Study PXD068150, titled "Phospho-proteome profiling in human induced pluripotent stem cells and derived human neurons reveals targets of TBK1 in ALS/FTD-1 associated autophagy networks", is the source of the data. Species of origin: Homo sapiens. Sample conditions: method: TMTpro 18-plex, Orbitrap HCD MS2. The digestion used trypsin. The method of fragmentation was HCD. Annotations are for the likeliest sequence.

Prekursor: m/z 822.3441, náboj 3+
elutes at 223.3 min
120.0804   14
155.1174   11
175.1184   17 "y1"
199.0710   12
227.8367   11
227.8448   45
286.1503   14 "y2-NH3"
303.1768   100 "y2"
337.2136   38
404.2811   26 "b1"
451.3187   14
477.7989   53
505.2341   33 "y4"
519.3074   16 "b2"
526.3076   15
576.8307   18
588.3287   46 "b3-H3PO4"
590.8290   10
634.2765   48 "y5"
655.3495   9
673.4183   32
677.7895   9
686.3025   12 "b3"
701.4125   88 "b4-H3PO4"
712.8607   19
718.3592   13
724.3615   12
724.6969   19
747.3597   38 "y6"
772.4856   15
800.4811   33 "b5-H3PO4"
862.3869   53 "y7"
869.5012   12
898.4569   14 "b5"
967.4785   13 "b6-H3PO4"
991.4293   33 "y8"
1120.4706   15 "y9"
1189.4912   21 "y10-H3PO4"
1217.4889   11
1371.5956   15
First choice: [TMTpro]-VDS[Phospho]LVS[Phospho]LS[Phospho]EEDLESDQR (almost certain)
Modifications: a TMTpro tag on the N-terminus, phosphorylation on S3, phosphorylation on S6 and phosphorylation on S8; Precursor error: +3.4 ppm; Explained intensity: 60%; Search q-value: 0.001; Protein: A-kinase anchor protein 13 (AKAP13, Q12802); Order not shown by the fragments: L4-V5, S6-S8, S14-D15